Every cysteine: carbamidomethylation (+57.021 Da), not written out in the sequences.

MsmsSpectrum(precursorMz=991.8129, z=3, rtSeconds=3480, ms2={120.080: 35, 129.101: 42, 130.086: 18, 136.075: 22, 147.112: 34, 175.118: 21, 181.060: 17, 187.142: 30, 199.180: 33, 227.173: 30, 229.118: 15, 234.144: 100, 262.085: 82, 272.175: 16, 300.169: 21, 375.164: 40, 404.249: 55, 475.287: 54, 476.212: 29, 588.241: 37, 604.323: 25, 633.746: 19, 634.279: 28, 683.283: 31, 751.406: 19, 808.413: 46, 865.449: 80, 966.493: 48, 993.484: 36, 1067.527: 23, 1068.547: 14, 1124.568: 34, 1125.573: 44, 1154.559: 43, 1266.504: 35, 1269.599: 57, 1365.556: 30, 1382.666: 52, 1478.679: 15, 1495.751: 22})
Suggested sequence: NM(ox)ITGTSQADCAVLIIDSTTGGFEAGISK, 99%
Monoisotopic mass: 2972.4107 Da; Precursor error: +2.1 ppm; Measured neutral mass: 2972.417 Da; Order not shown by the fragments: N1-M2, G5-T6, S7-A12, G26-I27
Peaks accounted for: imm(F) 120.08, y1-18 129.10, y1-17 130.09, y1 147.11, int. LI-28 199.18, int. LI 227.17, int. ID 229.12, y2 234.14, b2 262.09, b3 375.16, y4 404.25, y5 475.29, b4 476.21, y6 604.32, b6 634.28, y7 751.41, y8 808.41, y9 865.45, y10 966.49, y11 1067.53, y12 1154.56, b12 1266.50, y13 1269.60, b13 1365.56, y14 1382.67, b14 1478.68, y15 1495.75

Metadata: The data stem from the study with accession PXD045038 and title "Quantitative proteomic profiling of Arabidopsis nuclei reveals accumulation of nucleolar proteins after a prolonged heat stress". Taxon: Arabidopsis thaliana. Sample details: strain: Col-0; material: seedling nuclei; time: 15-day-old seedlings; medium: MS medium with 1% sucrose; extract: nuclear protein extract. Proteins were subjected to digestion with trypsin. Recorded on Q Exactive Plus.